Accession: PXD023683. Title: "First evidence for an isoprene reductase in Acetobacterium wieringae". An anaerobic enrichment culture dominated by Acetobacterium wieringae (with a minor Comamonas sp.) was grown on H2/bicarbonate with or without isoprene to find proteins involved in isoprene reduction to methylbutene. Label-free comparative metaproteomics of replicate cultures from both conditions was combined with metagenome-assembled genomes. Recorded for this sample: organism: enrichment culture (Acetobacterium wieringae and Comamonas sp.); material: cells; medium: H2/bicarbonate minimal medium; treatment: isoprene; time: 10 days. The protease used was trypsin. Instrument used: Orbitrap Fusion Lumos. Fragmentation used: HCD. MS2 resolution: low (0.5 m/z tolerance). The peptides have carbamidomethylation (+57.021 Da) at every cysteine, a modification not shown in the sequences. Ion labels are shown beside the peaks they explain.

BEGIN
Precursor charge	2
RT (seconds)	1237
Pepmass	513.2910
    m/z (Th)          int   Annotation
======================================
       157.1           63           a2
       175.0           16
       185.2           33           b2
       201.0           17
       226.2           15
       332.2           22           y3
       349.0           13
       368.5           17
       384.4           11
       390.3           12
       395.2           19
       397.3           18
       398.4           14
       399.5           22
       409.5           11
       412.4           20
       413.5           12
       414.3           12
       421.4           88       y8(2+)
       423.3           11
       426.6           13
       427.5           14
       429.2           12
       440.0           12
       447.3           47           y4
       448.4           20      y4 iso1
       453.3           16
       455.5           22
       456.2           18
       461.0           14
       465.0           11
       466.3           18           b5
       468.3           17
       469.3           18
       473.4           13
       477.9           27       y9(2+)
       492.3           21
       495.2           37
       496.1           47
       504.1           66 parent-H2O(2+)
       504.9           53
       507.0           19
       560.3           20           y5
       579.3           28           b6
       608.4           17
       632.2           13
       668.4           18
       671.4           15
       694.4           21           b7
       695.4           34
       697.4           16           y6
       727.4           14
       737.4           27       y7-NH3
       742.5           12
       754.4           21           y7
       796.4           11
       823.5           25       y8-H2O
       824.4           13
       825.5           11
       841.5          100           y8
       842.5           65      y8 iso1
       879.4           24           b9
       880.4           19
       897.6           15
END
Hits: {"AISGHLN(+0.98)GKK": "99%"}
PTMs: deamidation on N7
Formula: C44H76N14O14
Monoisotopic mass: 1024.5665 Da
Cleavages seen: 8 of 9
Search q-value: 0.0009